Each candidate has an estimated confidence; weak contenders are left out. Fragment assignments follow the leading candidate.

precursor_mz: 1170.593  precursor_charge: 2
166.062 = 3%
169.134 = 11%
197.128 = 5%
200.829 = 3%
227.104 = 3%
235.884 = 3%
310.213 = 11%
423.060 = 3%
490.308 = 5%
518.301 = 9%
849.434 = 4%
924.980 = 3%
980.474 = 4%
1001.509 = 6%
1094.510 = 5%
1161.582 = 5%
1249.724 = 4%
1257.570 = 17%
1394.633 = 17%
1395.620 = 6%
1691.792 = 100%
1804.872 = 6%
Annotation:
y8 849.43
y9 +M 980.47
y10 +N 1094.51
y11 +Y 1257.57
y12 +H 1394.63
y15 +PTV 1691.79
y16 +L 1804.87
b2 +EP 227.10
b5-H2O 518.30
b19-NH3++ 1001.51
precursor-H2O++ 1161.58
int. PV-CO 169.13
int. PV 197.13
int. IPV 310.21
Rank 1: EPIPVLPTVHYNMGGTPTNFR (prob. 0.90)
PTMs: none
Chemical formula: C106H162N28O30S
Calculated mass: 2339.1732 Da
Cleavages seen: 8 of 20
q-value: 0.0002
Precursor neutral mass: 2339.171 Da

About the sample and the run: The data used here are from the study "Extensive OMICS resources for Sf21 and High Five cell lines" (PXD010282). Species listed for the study: Spodoptera frugiperda and Trichoplusia ni. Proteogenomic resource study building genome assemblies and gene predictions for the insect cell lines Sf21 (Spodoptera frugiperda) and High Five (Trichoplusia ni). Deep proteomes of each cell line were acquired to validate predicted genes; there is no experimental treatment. Enzymatic digestion was performed using trypsin. Peaks come from MaxQuant's processed lists, in which most multiply charged fragments are given as 1+.